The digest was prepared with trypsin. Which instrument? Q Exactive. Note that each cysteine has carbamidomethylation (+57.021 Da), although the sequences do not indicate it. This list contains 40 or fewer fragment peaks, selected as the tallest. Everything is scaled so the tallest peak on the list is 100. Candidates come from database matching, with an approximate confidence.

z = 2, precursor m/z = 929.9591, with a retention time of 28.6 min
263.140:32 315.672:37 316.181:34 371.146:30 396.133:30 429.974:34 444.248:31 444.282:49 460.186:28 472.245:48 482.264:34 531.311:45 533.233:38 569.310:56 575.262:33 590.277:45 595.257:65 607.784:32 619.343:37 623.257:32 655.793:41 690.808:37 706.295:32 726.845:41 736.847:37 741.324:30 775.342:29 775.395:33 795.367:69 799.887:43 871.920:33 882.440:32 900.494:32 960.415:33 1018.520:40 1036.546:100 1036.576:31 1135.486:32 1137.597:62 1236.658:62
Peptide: VYACEVTHQ(-17.03)GLSSPVTK (long shot)
Precursor neutral mass: 1857.904 Da
Fragment assignments: b2 at 263.140; y4 at 444.282; ACEV internal at 460.186; y5 at 531.311; a5 at 595.257; b5 at 623.257; b12-H2O++ at 655.793; y16-NH3++ at 871.920; y9-NH3 at 882.440; b8 at 960.415; y10-H2O at 1018.520; y10 at 1036.546; y11 at 1137.597; y12 at 1236.658